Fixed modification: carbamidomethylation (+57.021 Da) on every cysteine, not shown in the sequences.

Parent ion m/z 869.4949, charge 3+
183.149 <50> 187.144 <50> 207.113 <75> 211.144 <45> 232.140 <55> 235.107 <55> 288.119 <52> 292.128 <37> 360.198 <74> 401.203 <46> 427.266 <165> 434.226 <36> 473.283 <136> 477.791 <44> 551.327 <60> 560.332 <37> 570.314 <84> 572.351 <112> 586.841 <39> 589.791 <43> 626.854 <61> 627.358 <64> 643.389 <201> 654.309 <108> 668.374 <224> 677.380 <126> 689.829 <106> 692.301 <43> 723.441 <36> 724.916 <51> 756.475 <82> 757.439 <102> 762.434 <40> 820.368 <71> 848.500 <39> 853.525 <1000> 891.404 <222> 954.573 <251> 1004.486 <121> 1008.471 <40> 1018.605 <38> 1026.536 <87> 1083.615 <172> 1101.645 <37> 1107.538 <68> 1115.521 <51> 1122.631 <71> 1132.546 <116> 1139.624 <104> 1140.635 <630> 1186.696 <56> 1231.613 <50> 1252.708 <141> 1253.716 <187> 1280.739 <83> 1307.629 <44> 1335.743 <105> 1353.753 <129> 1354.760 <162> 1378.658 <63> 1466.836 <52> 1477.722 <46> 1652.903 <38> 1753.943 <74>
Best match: unassigned
Neutral mass: 2605.463 Da

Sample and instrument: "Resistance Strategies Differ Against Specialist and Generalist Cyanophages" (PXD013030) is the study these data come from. Proteins extracted in 2% SDC with sonication, reduced, alkylated and digested twice with trypsin, desalted on C18 tips; label-free reverse-phase nanoLC (180 min gradient) on a Q Exactive Plus, positive mode, top-10 HCD. Recorded for this sample: organism: Synechococcus; treatment: cyanophage infection. Peptides were generated by digestion with trypsin. Fragmented by HCD.